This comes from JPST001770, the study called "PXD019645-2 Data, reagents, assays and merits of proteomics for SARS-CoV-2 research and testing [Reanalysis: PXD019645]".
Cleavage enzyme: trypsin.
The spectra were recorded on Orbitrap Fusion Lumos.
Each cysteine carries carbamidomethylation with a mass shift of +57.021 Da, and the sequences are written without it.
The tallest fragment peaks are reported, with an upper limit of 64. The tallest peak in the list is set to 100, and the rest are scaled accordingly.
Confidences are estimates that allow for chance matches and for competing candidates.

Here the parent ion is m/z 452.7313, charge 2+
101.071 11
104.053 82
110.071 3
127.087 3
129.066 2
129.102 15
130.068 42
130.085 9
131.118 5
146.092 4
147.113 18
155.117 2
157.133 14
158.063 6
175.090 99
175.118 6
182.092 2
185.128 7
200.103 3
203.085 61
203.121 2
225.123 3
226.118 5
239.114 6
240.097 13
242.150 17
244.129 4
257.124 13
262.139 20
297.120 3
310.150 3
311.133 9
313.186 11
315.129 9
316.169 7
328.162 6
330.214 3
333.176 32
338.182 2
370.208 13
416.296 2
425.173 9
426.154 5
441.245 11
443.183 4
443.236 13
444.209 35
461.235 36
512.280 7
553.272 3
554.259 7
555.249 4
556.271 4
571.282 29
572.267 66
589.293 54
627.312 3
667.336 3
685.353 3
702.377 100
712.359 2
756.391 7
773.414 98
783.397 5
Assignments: 147.11 -> y1; 262.14 -> y2; 333.18 -> y3; 461.24 -> y4; 589.29 -> y5; 702.38 -> y6; 773.41 -> y7; 203.09 -> b2; 316.17 -> b3; 129.10 -> y1-H2O; 130.09 -> y1-NH3; 244.13 -> y2-H2O; 444.21 -> y4-NH3; 571.28 -> y5-H2O; 572.27 -> y5-NH3; 685.35 -> y6-NH3; 756.39 -> y7-NH3; 175.09 -> a2; 157.13 -> int(AI-CO); 185.13 -> int(AI); 200.10 -> int(QA); 242.15 -> int(IQ); 257.12 -> int(QQ); 313.19 -> int(AIQ); 315.13 -> int(QAD); 328.16 -> int(QQA); 370.21 -> int(IQQ); 441.25 -> int(AIQQ); 101.07 -> imm Q; 104.05 -> imm M
Likeliest peptide: MAIQQADK
Chance of being right: 0.99
Other candidates: none in contention
Mods: none
Monoisotopic mass: 903.4484 Da
Error: -0.4 ppm
Explained intensity: 82%
Cleavages seen: 7 of 7
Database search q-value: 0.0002
Measured neutral mass: 903.448 Da